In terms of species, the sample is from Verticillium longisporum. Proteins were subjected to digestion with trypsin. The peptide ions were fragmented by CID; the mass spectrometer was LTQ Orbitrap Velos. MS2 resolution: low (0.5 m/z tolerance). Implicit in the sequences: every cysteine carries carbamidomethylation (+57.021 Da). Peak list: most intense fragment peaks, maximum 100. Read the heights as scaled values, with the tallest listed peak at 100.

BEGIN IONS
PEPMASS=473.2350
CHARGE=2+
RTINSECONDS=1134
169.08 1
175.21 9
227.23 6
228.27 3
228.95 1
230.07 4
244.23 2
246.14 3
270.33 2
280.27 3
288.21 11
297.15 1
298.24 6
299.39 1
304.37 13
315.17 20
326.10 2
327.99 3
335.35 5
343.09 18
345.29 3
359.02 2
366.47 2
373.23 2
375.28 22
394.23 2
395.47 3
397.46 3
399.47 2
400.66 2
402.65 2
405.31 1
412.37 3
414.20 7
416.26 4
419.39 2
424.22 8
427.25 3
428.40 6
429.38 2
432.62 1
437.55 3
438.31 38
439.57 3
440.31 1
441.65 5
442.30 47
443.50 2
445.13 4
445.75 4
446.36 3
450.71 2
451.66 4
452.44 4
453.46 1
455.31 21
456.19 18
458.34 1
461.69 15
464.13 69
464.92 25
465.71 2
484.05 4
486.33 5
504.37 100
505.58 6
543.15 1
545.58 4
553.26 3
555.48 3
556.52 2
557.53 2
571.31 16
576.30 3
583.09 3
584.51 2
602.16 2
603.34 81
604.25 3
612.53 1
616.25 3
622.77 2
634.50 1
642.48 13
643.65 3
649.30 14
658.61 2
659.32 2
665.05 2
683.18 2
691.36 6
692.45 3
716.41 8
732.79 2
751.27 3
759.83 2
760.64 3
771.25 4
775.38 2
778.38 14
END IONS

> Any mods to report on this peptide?
Nope.

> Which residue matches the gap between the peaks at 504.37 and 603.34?
The interval measures 98.97 and matches valine (V), residue mass 99.07.

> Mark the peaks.
175.21 (y1) | 304.37 (y2) | 375.28 (y3) | 504.37 (y4) | 603.34 (y5) | 716.41 (y6) | 230.07 (b3) | 343.09 (b4) | 442.30 (b5) | 571.31 (b6) | 642.48 (b7) | 486.33 (y4-H2O) | 424.22 (b5-H2O) | 464.13 (p-H2O++) | 443.50 (b5 M+1) | 604.25 (y5 M+1) | 643.65 (b7 M+1)

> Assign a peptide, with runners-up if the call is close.
1. GGDLVEAER - 99%

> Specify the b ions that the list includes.
b3, b4, b5, b6 and b7.

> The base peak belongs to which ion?
m/z 504.37 is y4: the last 4 residues (EAER), charge 1+.